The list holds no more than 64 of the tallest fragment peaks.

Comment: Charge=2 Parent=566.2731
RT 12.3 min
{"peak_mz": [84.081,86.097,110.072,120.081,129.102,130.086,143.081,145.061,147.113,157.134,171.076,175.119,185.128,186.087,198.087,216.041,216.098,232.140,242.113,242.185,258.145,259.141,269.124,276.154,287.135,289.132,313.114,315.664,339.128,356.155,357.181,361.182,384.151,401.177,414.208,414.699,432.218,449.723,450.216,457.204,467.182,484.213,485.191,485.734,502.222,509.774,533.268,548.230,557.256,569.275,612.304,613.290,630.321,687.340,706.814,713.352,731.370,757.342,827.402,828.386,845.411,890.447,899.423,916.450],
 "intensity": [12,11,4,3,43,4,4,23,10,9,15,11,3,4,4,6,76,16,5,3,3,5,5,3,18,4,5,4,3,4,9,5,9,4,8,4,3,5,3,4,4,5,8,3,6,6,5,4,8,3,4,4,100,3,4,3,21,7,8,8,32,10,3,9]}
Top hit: SGAANTPTAEGR
Certainty: 99%
Modifications: none
Molecular formula: C44H74N16O19
Matched intensity: 67%
Backbone bonds with an ion: 10 of 11
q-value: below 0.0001
Measured neutral mass: 1130.532 Da
Order not fixed by the main ion series: S1-G2
Peaks accounted for: 175.119 [y1], 232.140 [y2], 361.182 [y3], 432.218 [y4], 533.268 [y5], 630.321 [y6], 315.664 [y6++], 731.370 [y7], 845.411 [y8], 916.450 [y9], 145.061 [b2], 216.098 [b3], 287.135 [b4], 401.177 [b5], 502.222 [b6], 414.208 [y4-H2O], 612.304 [y6-H2O], 613.290 [y6-NH3], 713.352 [y7-H2O], 357.181 [y7-H2O++], 827.402 [y8-H2O], 828.386 [y8-NH3], 414.699 [y8-NH3++], 899.423 [y9-NH3], 449.723 [y9-H2O++], 450.216 [y9-NH3++], 485.734 [y10-NH3++], 198.087 [b3-H2O], 269.124 [b4-H2O], 384.151 [b5-NH3], 484.213 [b6-H2O], 259.141 [a4], 143.081 [internal AA], 186.087 [internal AN]

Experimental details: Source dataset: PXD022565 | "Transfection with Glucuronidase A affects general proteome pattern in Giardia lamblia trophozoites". Origin (species): Giardia duodenalis assemblage B. The sample: strain: WBC6; material: trophozoites; genotype: wild type (untransfected); medium: modified TYI-S-33. Cleavage enzyme: trypsin. Which instrument and fragmentation? Q Exactive HF and HCD.